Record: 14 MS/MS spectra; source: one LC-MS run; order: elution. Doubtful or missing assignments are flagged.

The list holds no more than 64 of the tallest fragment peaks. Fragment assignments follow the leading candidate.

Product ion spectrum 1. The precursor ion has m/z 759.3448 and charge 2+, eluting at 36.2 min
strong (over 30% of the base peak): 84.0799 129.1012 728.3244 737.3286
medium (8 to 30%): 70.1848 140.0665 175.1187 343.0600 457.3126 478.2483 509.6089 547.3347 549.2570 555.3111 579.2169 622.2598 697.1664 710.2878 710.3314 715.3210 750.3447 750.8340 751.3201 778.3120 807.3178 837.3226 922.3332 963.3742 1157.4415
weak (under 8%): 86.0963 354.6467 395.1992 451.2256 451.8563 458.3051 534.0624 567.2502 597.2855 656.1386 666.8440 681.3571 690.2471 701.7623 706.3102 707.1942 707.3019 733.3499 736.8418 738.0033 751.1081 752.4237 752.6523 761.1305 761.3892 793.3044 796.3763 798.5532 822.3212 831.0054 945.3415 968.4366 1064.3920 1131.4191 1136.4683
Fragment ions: 175.1187 is y(1) +R; 681.3571 is y(5); 796.3763 is y(6) +D; 963.3742 is y(7) +E[+37.9469]; 555.3111 is b(5); 837.3226 is b(7) +E[+37.9469]D; 1157.4415 is y(9)-H2O; 579.2169 is y(9)-H2O++; 750.3447 is p-H2O++; 750.8340 is p-NH3++; 84.0799 is Imm-K-NH3; 86.0963 is Imm-L/I
Leading candidate: TLKPDEDTEIYR with a calcium ion in place of two protons (+37.947 Da); the site is not settled (prob. 0.40)

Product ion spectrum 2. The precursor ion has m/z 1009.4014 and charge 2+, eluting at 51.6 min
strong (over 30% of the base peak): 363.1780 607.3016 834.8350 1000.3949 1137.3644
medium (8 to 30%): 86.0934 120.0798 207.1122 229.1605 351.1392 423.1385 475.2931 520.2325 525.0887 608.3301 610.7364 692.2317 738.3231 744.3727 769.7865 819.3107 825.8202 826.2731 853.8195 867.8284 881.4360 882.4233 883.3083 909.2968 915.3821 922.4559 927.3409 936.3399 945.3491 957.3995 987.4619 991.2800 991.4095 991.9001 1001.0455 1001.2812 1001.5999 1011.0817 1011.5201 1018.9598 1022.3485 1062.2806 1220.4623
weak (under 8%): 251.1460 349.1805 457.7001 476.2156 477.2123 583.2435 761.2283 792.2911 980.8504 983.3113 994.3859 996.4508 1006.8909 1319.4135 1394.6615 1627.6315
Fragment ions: 607.3016 is y(5); 744.3727 is y(6) +H; 881.4360 is y(7) +H; 996.4508 is y(8) +D; 1220.4623 is y(10) +GE[+37.9469]; 610.7364 is y(10)++; 834.8350 is y(14)++; 520.2325 is b(5); 1022.3485 is b(9); 1137.3644 is b(10) +D; 936.3399 is b(16)++; 476.2156 is y(4)-H2O; 769.7865 is y(13)-NH3++; 825.8202 is y(14)-H2O++; 819.3107 is b(14)-H2O++; 927.3409 is b(16)-H2O++; 207.1122 is a(2); 1000.3949 is p-H2O++; 86.0934 is Imm-L/I; 120.0798 is Imm-F
Leading candidate: SFDIGYDGEDHHIMSEK with a calcium ion in place of two protons (+37.947 Da) (unlocalised) (prob. 0.90)

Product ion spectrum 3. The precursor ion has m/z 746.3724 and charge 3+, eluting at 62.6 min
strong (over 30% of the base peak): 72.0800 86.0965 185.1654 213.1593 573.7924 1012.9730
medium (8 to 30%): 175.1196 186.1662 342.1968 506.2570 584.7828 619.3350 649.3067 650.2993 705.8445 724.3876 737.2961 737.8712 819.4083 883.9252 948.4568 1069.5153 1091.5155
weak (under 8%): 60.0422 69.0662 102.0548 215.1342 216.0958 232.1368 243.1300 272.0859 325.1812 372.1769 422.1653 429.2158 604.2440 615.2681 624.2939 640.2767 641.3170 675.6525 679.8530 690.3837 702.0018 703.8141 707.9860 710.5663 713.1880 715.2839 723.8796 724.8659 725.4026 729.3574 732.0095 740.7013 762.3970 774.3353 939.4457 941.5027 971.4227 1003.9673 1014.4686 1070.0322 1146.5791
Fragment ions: 175.1196 is y(1) +R; 506.2570 is y(4) +TTE; 619.3350 is y(5) +I; 690.3837 is y(6) +A; 1146.5791 is y(11); 573.7924 is y(11)++; 649.3067 is y(12)++ +E[+21.9819]; 705.8445 is y(13)++ +I; 762.3970 is y(14)++ +L; 819.4083 is y(15)++ +N; 883.9252 is y(16)++ +E; 948.4568 is y(17)++ +E; 1012.9730 is y(18)++ +E; 675.6525 is y(18)+++; 1069.5153 is y(19)++ +L; 213.1593 is b(2) +VL; 342.1968 is b(3) +E; 1091.5155 is b(9); 939.4457 is y(17)-H2O++; 1003.9673 is y(18)-H2O++; 185.1654 is a(2); 740.7013 is p-NH3+++; 216.0958 is int SQ; 372.1769 is int LEE; 72.0800 is Imm-V; 86.0965 is Imm-L/I; 102.0548 is Imm-E
Leading candidate: VLEEENLIEPSSQGAITTER and a sodium ion in place of a proton (+21.982 Da), position not fixed by the fragments (prob. 0.90)

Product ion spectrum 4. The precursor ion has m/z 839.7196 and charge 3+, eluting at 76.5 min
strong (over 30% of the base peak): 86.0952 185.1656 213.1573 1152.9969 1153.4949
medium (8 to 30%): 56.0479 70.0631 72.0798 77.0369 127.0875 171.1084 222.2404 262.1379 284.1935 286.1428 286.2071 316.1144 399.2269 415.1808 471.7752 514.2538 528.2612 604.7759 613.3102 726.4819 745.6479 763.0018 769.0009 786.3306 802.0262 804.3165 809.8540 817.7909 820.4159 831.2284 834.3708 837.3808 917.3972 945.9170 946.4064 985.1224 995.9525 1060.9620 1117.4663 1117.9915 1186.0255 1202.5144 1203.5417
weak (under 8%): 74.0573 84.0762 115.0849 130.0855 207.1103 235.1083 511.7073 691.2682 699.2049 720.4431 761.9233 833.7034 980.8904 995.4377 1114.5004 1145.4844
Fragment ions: 262.1379 is y(2) +DK; 786.3306 is y(13)++; 917.3972 is y(15)++ +YV; 945.9170 is y(16)++ +G; 995.4377 is y(17)++ +V; 1117.4663 is y(19)++ +DE; 1152.9969 is y(20)++ +A; 1202.5144 is y(21)++ +V; 213.1573 is b(2) +IV; 284.1935 is b(3) +A; 399.2269 is b(4) +D; 528.2612 is b(5) +E; 130.0855 is y(1)-NH3; 185.1656 is a(2); 833.7034 is p-H2O+++; 316.1144 is int ADE; 415.1808 is int VADE; 70.0631 is Imm-P; 72.0798 is Imm-V; 86.0952 is Imm-L/I; 1153.4949 is y(20)++ M+1
Leading candidate: IVADEVGYVPLSEDTQQEMLDK with a calcium ion in place of two protons (+37.947 Da); the site is not settled (prob. 0.40)

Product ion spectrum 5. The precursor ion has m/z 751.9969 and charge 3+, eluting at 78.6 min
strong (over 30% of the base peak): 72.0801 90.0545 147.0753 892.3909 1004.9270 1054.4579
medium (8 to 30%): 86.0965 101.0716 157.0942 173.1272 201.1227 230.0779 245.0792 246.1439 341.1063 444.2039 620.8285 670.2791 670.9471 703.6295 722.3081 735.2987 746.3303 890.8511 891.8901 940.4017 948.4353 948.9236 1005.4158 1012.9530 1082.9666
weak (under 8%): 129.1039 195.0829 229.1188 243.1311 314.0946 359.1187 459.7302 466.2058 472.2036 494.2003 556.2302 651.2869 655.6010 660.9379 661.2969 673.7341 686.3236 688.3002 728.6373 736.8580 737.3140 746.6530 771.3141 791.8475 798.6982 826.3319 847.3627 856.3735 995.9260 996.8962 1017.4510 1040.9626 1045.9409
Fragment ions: 90.0545 is y(1) +A; 147.0753 is y(2) +G; 246.1439 is y(3) +V; 735.2987 is y(13)++; 791.8475 is y(14)++ +L; 856.3735 is y(15)++ +E; 891.8901 is y(16)++ +A; 948.4353 is y(17)++ +L; 1012.9530 is y(18)++ +E; 230.0779 is b(3) +GGD; 359.1187 is b(4) +E; 472.2036 is b(5) +L; 826.3319 is b(15)++; 890.8511 is b(16)++ +E; 940.4017 is b(17)++ +V; 1004.9270 is b(18)++ +E; 1054.4579 is b(19)++ +V; 1082.9666 is b(20)++ +G; 847.3627 is y(15)-H2O++; 341.1063 is b(4)-H2O; 995.9260 is b(18)-H2O++; 1045.9409 is b(19)-NH3++; 746.3303 is p-NH3+++; 201.1227 is int LD-CO; 229.1188 is int LD; 245.0792 is int DE; 72.0801 is Imm-V; 86.0965 is Imm-L/I; 892.3909 is y(16)++ M+1
Leading candidate: GGDELAELGELDEREEVEVGA + a calcium ion in place of two protons (+37.947 Da) (site open) (prob. 0.90)

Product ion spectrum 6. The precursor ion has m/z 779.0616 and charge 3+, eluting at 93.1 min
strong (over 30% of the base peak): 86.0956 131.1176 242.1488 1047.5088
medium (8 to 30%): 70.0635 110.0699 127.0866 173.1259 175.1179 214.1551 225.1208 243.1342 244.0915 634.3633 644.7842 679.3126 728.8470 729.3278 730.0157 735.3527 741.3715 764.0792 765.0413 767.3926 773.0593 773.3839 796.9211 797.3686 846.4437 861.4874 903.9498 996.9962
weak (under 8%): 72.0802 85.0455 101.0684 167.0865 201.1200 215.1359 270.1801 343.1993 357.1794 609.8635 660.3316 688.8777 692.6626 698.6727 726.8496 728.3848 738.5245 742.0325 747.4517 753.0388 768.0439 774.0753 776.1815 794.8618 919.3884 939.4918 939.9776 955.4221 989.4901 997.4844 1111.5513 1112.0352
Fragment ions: 175.1179 is y(1) +R; 634.3633 is y(5); 747.4517 is y(6) +L; 861.4874 is y(7) +N; 728.3848 is y(13)++; 796.9211 is y(14)++ +H; 846.4437 is y(15)++ +V; 903.9498 is y(16)++ +D; 939.4918 is y(17)++ +A; 996.9962 is y(18)++ +D; 1047.5088 is y(19)++ +T; 698.6727 is y(19)+++; 1111.5513 is y(20)++ +Q; 242.1488 is b(2) +IQ; 343.1993 is b(3) +T; 644.7842 is b(12)++; 794.8618 is b(15)++ +SVN; 225.1208 is b(2)-NH3; 679.3126 is b(13)-H2O++; 728.8470 is b(14)-H2O++; 729.3278 is b(14)-NH3++; 214.1551 is a(2); 773.0593 is p-H2O+++; 773.3839 is p-NH3+++; 72.0802 is Imm-V; 86.0956 is Imm-L/I; 110.0699 is Imm-H
Leading candidate: IQTDADVHGDTISVNLQALFR and a sodium ion in place of a proton (+21.982 Da), position not fixed by the fragments (prob. 0.90)

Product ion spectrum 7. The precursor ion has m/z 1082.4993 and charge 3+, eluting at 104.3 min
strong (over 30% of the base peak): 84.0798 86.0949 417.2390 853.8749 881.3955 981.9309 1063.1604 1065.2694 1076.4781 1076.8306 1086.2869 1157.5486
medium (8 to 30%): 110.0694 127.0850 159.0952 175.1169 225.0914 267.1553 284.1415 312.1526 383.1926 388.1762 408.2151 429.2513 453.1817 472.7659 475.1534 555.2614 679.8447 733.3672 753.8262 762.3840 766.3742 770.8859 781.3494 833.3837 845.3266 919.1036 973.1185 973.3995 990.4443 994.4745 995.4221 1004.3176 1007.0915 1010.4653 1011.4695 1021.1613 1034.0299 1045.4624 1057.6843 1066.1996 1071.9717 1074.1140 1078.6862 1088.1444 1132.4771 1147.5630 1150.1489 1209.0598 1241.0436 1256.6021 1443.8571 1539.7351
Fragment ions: 175.1169 is y(1) +R; 417.2390 is y(3) +EL; 766.3742 is y(6) +YAD; 881.3955 is y(7) +D; 994.4745 is y(8) +L; 1157.5486 is y(9) +Y; 1256.6021 is y(10) +V; 1539.7351 is y(12) +PW; 1010.4653 is y(25)+++; 853.8749 is b(15)++; 995.4221 is b(17)++ +PW; 312.1526 is b(3)-H2O; 1076.4781 is p-H2O+++; 1076.8306 is p-NH3+++; 475.1534 is int AHDE[+21.9819]; 86.0949 is Imm-L/I; 110.0694 is Imm-H
Leading candidate: ESLYNQANQIAHDEAPWVYLDYADELR + a sodium ion in place of a proton (+21.982 Da) (site open) (prob. 0.40)

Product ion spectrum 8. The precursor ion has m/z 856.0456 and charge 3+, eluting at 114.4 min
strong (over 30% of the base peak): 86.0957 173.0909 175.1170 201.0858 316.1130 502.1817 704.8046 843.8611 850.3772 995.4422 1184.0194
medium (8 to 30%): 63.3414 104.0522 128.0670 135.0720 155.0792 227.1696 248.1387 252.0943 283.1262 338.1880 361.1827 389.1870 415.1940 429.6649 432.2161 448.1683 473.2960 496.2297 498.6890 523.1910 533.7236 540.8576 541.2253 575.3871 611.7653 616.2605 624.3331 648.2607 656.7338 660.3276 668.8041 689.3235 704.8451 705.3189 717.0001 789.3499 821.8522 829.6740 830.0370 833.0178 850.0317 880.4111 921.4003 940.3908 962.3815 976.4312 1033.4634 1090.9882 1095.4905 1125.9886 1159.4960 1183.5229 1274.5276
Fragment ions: 175.1170 is y(1) +R; 361.1827 is y(3) +GE; 432.2161 is y(4) +A; 660.3276 is y(6) +EV; 880.4111 is y(8) +GY; 995.4422 is y(9) +D; 976.4312 is y(17)++; 1125.9886 is y(20)++ +ADL; 1183.5229 is y(21)++ +D; 789.3499 is y(21)+++; 201.0858 is b(2) +AE; 316.1130 is b(3) +D; 502.1817 is b(5) +AD; 415.1940 is y(4)-NH3; 173.0909 is a(2); 850.0317 is p-H2O+++; 850.3772 is p-NH3+++; 86.0957 is Imm-L/I; 1184.0194 is y(21)++ M+1
Leading candidate: AEDADLLETILADYDGYEVAGER, carrying a calcium ion in place of two protons (+37.947 Da) at an undetermined site (prob. 0.40)

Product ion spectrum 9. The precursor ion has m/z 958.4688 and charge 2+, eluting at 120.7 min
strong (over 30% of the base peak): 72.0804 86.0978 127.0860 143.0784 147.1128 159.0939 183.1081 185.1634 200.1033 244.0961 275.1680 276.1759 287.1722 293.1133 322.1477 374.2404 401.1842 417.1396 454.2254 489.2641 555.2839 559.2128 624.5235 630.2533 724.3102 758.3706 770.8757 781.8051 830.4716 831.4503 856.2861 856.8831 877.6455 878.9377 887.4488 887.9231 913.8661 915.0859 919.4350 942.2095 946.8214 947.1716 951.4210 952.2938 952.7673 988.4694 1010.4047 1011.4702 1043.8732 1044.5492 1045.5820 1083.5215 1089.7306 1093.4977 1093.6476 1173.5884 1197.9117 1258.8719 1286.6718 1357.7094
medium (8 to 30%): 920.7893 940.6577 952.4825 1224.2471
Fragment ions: no assignments
Leading candidate: none found

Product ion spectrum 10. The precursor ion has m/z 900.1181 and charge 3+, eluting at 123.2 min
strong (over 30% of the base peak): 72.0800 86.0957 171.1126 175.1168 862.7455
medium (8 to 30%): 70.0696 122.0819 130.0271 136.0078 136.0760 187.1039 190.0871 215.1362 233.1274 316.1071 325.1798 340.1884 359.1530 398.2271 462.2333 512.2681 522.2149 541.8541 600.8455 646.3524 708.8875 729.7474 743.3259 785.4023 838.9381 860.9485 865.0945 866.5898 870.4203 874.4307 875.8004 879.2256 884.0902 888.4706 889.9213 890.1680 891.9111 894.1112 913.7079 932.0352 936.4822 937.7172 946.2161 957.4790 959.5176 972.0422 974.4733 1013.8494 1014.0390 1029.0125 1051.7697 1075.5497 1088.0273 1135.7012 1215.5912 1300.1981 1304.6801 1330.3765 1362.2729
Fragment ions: 175.1168 is y(1) +R; 646.3524 is y(5); 888.4706 is y(7) +EI; 959.5176 is y(8) +A; 600.8455 is y(10)++ +LK; 860.9485 is y(14)++; 1075.5497 is y(18)++; 171.1126 is b(2) +IG; 870.4203 is b(15)++; 894.1112 is p-H2O+++; 359.1530 is int TEQ; 72.0800 is Imm-V; 86.0957 is Imm-L/I; 136.0760 is Imm-Y
Leading candidate: IGVQEDWGAYIEDLKAEITEQLR plus a sodium ion in place of a proton (+21.982 Da), site not determined (prob. 0.40)

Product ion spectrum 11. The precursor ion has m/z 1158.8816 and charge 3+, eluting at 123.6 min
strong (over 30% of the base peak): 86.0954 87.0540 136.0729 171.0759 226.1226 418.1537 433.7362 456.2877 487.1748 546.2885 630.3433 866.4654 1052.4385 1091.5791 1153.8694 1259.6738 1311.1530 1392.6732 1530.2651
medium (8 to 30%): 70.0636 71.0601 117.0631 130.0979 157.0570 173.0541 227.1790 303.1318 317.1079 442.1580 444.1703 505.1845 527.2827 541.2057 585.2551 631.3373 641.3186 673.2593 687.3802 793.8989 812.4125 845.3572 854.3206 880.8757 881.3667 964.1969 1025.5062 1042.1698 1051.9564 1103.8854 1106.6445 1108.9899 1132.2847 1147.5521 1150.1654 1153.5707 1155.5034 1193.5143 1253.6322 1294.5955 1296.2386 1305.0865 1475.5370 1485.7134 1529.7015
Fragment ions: 456.2877 is y(4); 866.4654 is y(8); 433.7362 is y(8)++; 1091.5791 is y(10) +PQ; 546.2885 is y(10)++; 1259.6738 is y(12) +PA; 630.3433 is y(12)++; 1253.6322 is y(23)++; 1311.1530 is y(24)++ +D; 1392.6732 is y(25)++ +Y; 1485.7134 is y(26)++ +W; 317.1079 is b(3) +SDN; 418.1537 is b(4) +T; 505.1845 is b(5) +S; 854.3206 is b(7) +WY; 487.1748 is b(5)-H2O; 673.2593 is b(6)-H2O; 70.0636 is Imm-P; 86.0954 is Imm-L/I; 87.0540 is Imm-N; 136.0729 is Imm-Y
Leading candidate: SDNTSWYDDDILLEALNDLPAPQPPTDAPLR with a sodium ion in place of a proton (+21.982 Da); the site is not settled (prob. 0.40)

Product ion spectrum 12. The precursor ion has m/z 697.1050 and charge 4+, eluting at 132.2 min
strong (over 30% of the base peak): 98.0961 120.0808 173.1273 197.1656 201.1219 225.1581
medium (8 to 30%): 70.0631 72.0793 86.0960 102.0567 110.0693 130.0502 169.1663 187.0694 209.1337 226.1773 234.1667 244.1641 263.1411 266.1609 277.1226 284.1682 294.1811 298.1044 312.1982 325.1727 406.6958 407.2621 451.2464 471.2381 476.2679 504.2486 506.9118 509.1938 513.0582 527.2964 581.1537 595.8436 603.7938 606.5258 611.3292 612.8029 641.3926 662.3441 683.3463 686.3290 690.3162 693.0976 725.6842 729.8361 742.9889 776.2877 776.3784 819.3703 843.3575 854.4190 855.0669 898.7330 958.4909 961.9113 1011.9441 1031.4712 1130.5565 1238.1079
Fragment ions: 284.1682 is y(2) +HK; 451.2464 is y(7)++; 958.4909 is y(8) +G; 1031.4712 is y(17)++; 725.6842 is y(18)+++ +I; 854.4190 is y(22)+++; 225.1581 is b(2) +[+26.0157]-VV; 611.3292 is b(6); 683.3463 is b(12)++; 776.3784 is b(14)++ +GE; 1130.5565 is b(20)++; 266.1609 is y(2)-H2O; 471.2381 is y(8)-NH3++; 294.1811 is b(3)-H2O; 407.2621 is b(4)-H2O; 98.0961 is a(1); 197.1656 is a(2); 173.1273 is int SL-CO; 187.0694 is int AD; 201.1219 is int SL; 72.0793 is Imm-V; 86.0960 is Imm-L/I; 110.0693 is Imm-H; 120.0808 is Imm-F
Leading candidate: [+26.0157]-VVSLADIFEHVEGEEFGDFIELHK (prob. 0.35)

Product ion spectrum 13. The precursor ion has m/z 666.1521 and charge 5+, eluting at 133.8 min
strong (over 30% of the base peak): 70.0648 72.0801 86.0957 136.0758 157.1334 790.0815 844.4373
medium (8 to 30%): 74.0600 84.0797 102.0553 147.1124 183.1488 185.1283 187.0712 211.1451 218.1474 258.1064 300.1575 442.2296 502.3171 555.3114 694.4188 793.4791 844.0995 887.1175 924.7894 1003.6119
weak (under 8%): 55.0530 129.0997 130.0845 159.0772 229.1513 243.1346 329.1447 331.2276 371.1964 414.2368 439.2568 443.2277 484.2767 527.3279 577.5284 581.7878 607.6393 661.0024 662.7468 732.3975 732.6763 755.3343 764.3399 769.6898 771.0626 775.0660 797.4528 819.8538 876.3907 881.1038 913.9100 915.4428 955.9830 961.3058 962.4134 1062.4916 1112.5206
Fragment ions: 147.1124 is y(1) +K; 74.0600 is y(1)++; 218.1474 is y(2) +A; 331.2276 is y(3) +L; 694.4188 is y(6) +SYI; 793.4791 is y(7) +V; 1003.6119 is y(9) +PI; 502.3171 is y(9)++; 844.0995 is y(23)+++; 887.1175 is y(24)+++ +E; 185.1283 is b(2) +AL; 300.1575 is b(3) +D; 371.1964 is b(4) +A; 442.2296 is b(5) +A; 555.3114 is b(6) +L; 797.4528 is b(8) +LE; 913.9100 is b(17)++; 1062.4916 is b(20)++ +PLS; 130.0845 is y(1)-NH3; 157.1334 is a(2); 414.2368 is a(5); 662.7468 is p-NH3^5; 159.0772 is int DA-CO; 183.1488 is int PL-CO; 187.0712 is int DA; 211.1451 is int PL; 243.1346 is int LE; 258.1064 is int DAA; 70.0648 is Imm-P; 72.0801 is Imm-V; 84.0797 is Imm-K-NH3; 86.0957 is Imm-L/I; 102.0553 is Imm-E; 136.0758 is Imm-Y; 844.4373 is y(23)+++ M+1
Leading candidate: ALDAALLEYGDSLGHVYPLSVTPIVSYILAK and a calcium ion in place of two protons (+37.947 Da), position not fixed by the fragments (prob. 0.90)

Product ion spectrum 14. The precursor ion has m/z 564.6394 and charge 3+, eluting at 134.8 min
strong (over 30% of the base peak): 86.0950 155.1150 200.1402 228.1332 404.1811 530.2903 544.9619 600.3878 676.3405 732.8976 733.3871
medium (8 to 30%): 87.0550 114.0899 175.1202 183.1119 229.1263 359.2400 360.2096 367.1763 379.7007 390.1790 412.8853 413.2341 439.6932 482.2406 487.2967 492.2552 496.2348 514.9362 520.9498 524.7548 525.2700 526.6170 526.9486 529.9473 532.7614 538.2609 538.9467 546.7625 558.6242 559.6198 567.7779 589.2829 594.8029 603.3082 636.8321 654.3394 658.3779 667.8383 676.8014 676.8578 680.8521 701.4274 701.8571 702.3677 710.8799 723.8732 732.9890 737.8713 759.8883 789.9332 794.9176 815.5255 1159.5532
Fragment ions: 175.1202 is y(1) +R; 359.2400 is y(3) +LA; 487.2967 is y(5) +GA; 600.3878 is y(6) +L; 701.4274 is y(7) +T; 676.3405 is y(13)++; 732.8976 is y(14)++ +L; 228.1332 is b(2) +NI; 229.1263 is y(2)-NH3; 667.8383 is y(13)-NH3++; 723.8732 is y(14)-H2O++; 87.0550 is a(1); 200.1402 is a(2); 558.6242 is p-H2O+++; 86.0950 is Imm-L/I
Leading candidate: NILDIAEAITLGALAR and a calcium ion in place of two protons (+37.947 Da), position not fixed by the fragments (prob. 0.40)

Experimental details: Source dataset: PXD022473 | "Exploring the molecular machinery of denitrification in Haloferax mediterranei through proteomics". The sample analysed here came from Haloferax mediterranei ATCC 33500. Sample details: strain: R-4 (ATCC 33500); material: membrane fraction (detergent micelles); genotype: wild type; treatment: anaerobic with 50 mM nitrate (denitrifying); time: 6 days anaerobic incubation; medium: 20% salt water with 0.5% yeast extract; extract: Triton X-100 solubilised membrane proteins; method: reversed-phase peptide LC, positive ESI QTOF, Auto MS/MS. Proteins were cut into peptides with trypsin. The method of fragmentation was CID.